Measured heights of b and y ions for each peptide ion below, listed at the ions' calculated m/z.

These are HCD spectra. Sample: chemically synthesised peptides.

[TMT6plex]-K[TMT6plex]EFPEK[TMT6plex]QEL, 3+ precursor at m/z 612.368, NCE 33
294.218 1515 (b(1) 2+); 358.739 9544 (b(2) 2+); 432.273 9999 (b(3) 2+); 480.800 757 (b(4) 2+); 486.782 1515 (y(6) 2+)
545.321 3333 (b(5) 2+); 560.316 454 (y(7) 2+); 587.428 606 (b(1)); 716.471 757 (b(2)); 723.950 908 (b(6) 2+)
746.461 1363 (y(4)); 863.539 1212 (b(3)); 875.504 757 (y(5)); 972.556 5755 (y(6)); 1119.625 1212 (y(7))

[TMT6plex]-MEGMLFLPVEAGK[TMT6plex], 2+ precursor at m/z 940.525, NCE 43
361.211 3701 (b(1)); 376.276 2300 (y(1)); 433.297 3601 (y(2)); 490.253 4099 (b(2)); 504.334 4199 (y(3))
547.275 5497 (b(3)); 633.377 2500 (y(4)); 678.315 9999 (b(4)); 732.445 500 (y(5)); 791.399 8598 (b(5))
829.498 7001 (y(6)); 938.468 5400 (b(6)); 942.582 1000 (y(7)); 1051.552 1800 (b(7)); 1089.651 400 (y(8))
1202.735 100 (y(9))

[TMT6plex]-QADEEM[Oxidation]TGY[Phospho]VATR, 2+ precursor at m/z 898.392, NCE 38
175.119 5698 (y(1)); 276.167 1999 (y(2)); 347.204 1600 (y(3)); 358.229 7499 (b(1)); 429.266 2900 (b(2))
544.293 9999 (b(3)); 673.335 3100 (b(4)); 689.302 400 (y(5)); 746.323 3401 (y(6)); 802.378 3899 (b(5))
847.371 1800 (y(7)); 949.413 600 (b(6)); 1050.461 300 (b(7)); 1107.483 300 (b(8)); 1252.492 300 (y(10))
1350.512 300 (b(9)); 1438.556 200 (y(12))

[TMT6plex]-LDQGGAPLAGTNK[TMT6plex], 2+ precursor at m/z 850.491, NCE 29
343.254 2600 (b(1)); 376.276 1899 (y(1)); 458.281 9999 (b(2)); 490.319 1200 (y(2)); 586.340 1800 (b(3))
591.366 500 (y(3)); 643.361 500 (b(4)); 648.388 3401 (y(4)); 700.383 1500 (b(5)); 719.425 2900 (y(5))
771.420 9101 (b(6)); 832.509 400 (y(6)); 929.562 8798 (y(7)); 981.557 2300 (b(8)); 1000.599 1300 (y(8))
1052.594 2400 (b(9)); 1057.620 700 (y(9)); 1114.642 2800 (y(10)); 1242.700 5200 (y(11)); 1357.727 2700 (y(12))

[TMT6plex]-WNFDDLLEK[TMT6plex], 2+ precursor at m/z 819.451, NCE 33
376.276 7499 (y(1)); 416.250 4699 (b(1)); 505.318 4599 (y(2)); 530.292 2500 (b(2)); 618.402 2900 (y(3))
677.361 800 (b(3)); 731.486 7299 (y(4)); 792.388 7499 (b(4)); 846.513 5898 (y(5)); 907.415 9999 (b(5))
961.540 2500 (y(6)); 1020.499 3300 (b(6)); 1108.609 2400 (y(7)); 1133.583 4399 (b(7)); 1222.652 4799 (y(8))
1262.625 4099 (b(8))

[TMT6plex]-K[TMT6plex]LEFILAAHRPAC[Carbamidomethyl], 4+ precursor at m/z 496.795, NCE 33
179.048 1400 (y(1)); 294.218 300 (b(1) 2+); 320.653 2300 (y(5) 2+); 347.138 900 (y(3)); 356.171 1100 (y(6) 2+)
391.690 800 (y(7) 2+); 415.281 3100 (b(3) 2+); 448.232 500 (y(8) 2+); 488.815 8700 (b(4) 2+); 503.239 1400 (y(4))
545.357 9999 (b(5) 2+); 546.680 700 (b(10) 3+); 601.899 5297 (b(6) 2+); 602.710 1000 (b(12) 3+); 637.418 3899 (b(7) 2+)
640.298 3200 (y(5)); 672.936 1300 (b(8) 2+); 711.336 2800 (y(6)); 782.373 3701 (y(7)); 895.457 600 (y(8))

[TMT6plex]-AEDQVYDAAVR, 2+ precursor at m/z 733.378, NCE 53
175.119 9901 (y(1)); 274.187 800 (y(2)); 301.207 3300 (b(1)); 345.224 500 (y(3)); 416.262 5400 (y(4))
430.250 2600 (b(2)); 531.289 300 (y(5)); 545.277 9999 (b(3)); 673.335 5000 (b(4)); 694.352 100 (y(6))
772.404 1000 (b(5)); 921.479 100 (y(8)); 1050.494 400 (b(7))

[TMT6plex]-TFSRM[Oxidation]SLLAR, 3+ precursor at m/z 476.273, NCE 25
175.119 6899 (y(1)); 246.156 1100 (y(2)); 331.218 700 (b(1)); 353.699 700 (y(6) 2+); 359.240 2500 (y(3))
361.213 5497 (b(4) 2+); 434.731 900 (b(5) 2+); 472.324 3401 (y(4)); 534.789 1300 (b(7) 2+); 548.800 800 (y(9) 2+)
559.356 6000 (y(5)); 565.318 1100 (b(3)); 591.331 5297 (b(8) 2+); 626.850 9999 (b(9) 2+); 706.392 1899 (y(6))
721.419 400 (b(4))

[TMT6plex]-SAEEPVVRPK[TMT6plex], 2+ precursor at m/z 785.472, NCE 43
317.202 4299 (b(1)); 376.276 900 (y(1)); 388.239 2600 (b(2)); 462.813 1700 (y(6) 2+); 473.328 9999 (y(2))
517.282 5000 (b(3)); 527.335 800 (y(7) 2+); 549.311 900 (b(8) 2+); 629.430 500 (y(3)); 646.325 5600 (b(4))
728.498 500 (y(4)); 743.377 900 (b(5)); 827.566 400 (y(5)); 842.446 1899 (b(6)); 924.619 7099 (y(6))
941.514 1300 (b(7)); 1053.662 1800 (y(7)); 1182.704 600 (y(8))

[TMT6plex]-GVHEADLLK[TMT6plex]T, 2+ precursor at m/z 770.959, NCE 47
287.192 9301 (b(1)); 386.260 8500 (b(2)); 419.716 900 (b(6) 2+); 477.323 2300 (y(2)); 523.319 5297 (b(3))
590.407 1100 (y(3)); 652.362 4499 (b(4)); 703.492 1200 (y(4)); 723.399 1600 (b(5)); 838.426 9999 (b(6))
889.556 700 (y(6)); 951.510 1500 (b(7)); 1018.598 400 (y(7)); 1155.657 300 (y(8))

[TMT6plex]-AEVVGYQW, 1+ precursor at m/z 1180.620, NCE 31
301.207 1300 (b(1)); 333.156 300 (y(2)); 430.250 7797 (b(2)); 529.318 9999 (b(3)); 628.387 7201 (b(4))
685.408 7499 (b(5)); 848.472 4699 (b(6)); 976.530 3701 (b(7))